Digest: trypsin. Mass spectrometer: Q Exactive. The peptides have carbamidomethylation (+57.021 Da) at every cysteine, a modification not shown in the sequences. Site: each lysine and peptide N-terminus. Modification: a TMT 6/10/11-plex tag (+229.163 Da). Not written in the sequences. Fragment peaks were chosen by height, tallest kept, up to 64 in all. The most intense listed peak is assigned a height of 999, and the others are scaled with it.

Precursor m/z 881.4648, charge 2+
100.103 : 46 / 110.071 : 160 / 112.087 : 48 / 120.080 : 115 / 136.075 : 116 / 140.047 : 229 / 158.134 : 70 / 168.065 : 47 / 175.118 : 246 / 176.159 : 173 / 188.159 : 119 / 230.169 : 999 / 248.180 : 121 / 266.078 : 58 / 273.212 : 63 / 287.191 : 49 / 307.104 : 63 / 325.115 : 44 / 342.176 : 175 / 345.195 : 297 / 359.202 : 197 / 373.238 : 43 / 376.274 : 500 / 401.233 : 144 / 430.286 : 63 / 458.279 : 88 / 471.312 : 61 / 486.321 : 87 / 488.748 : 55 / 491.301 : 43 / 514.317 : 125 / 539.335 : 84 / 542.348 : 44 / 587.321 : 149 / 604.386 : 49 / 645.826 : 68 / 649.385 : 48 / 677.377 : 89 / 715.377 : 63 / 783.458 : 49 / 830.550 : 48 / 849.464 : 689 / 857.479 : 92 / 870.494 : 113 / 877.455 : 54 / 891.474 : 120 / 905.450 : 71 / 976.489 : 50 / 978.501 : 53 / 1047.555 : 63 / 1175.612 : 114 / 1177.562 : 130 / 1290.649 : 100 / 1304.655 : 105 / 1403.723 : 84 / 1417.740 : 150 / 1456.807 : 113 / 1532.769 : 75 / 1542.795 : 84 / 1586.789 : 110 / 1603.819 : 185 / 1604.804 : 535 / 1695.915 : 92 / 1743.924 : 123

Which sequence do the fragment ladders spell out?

The precursor's neutral mass is 1760.915 Da, given m/z 881.4648 and charge 2+.

y-ion ladder, read starting at the C-terminus, from H2O plus a proton (19.018):
y1 175.118: +156.100 = R
y3 359.202: +184.084 = a mass that would fit P + S
y ion 857.479: +498.277 = a gap of unknown composition
y ion 1047.555: +190.076 = W(+3.99)
y ion 1175.612: +128.057 = Q
y ion 1304.655: +129.043 = E
y ion 1417.740: +113.085 = L/I
End of the y ladder to MH+: 344.18 = D with the terminal +229.16

In the b series, reading runs from the N-terminus and begins at a proton (1.007):
b1 345.195: +344.188 = D with the terminal +229.16
b2 458.279: +113.084 = L/I
b3 587.321: +129.042 = E
b4 715.377: +128.056 = Q
b5 905.450: +190.073 = W(+3.99)
b6 976.489: +71.039 = A
b8 1177.562: +201.073 = a mass that would fit N + S
b9 1290.649: +113.087 = L/I
b10 1403.723: +113.074 = L/I
From the final b ion to the full peptide (MH+, water subtracted): 340.19 = a gap of unknown composition

That gives DLEQW[Trp->Kynurenin]A<gap 201.073>LL<gap 184.084>R; these steps do not settle the rest. Read L as L or I.

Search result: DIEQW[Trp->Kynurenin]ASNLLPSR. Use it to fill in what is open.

201.073: SN, 201.075 by calculation
184.084: PS, 184.085 by calculation
The peptide's calculated mass is 1760.926 Da.

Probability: 90%
Explained peaks: Imm-R-17 112.087, y1 175.118, intact tag 230.169, y3-17 342.176, b1 345.195, y3 359.202, a2 430.286, b2 458.279, b3 587.321, b4 715.377, y8 857.479, a5 877.455, b5 905.450, b6 976.489, y9 1047.555, y10 1175.612, b8 1177.562, b9 1290.649, y11 1304.655, b10 1403.723, y12 1417.740